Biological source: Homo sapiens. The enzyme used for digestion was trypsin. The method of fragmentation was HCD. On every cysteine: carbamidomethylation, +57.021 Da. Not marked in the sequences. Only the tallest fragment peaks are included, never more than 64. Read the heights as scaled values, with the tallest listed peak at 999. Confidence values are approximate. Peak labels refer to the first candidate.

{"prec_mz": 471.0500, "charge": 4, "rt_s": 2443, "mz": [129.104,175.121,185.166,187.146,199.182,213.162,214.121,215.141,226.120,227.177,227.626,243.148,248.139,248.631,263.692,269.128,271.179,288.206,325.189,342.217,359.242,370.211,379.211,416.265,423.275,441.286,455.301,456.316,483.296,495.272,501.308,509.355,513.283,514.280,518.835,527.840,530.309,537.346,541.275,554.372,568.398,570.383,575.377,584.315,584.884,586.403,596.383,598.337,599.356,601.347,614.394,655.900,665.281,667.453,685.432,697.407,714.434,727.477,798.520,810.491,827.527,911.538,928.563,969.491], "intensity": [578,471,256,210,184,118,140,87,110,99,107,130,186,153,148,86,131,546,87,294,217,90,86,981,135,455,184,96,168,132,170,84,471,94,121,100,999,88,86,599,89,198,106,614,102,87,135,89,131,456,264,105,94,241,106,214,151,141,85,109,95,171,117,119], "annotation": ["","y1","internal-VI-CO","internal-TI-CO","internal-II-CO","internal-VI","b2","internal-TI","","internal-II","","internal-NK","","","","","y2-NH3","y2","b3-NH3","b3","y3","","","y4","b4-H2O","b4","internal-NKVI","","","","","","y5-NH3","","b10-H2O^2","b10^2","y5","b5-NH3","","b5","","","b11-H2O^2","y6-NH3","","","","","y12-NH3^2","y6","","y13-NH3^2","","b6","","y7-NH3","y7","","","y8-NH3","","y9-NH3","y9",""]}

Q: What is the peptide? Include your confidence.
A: VNKVIIGTKTILANGALR
Match confidence: very strong, 99%

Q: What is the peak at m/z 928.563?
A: m/z 928.563 is due to y9, that is, the last 9 residues (TILANGALR), charge 1+.

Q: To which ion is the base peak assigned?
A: The peak at m/z 530.309 is the ion y5, which here means the last 5 residues (NGALR), charge 1+.

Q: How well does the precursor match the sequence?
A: The m/z should be 471.0466 in theory, so the error is +7.3 ppm.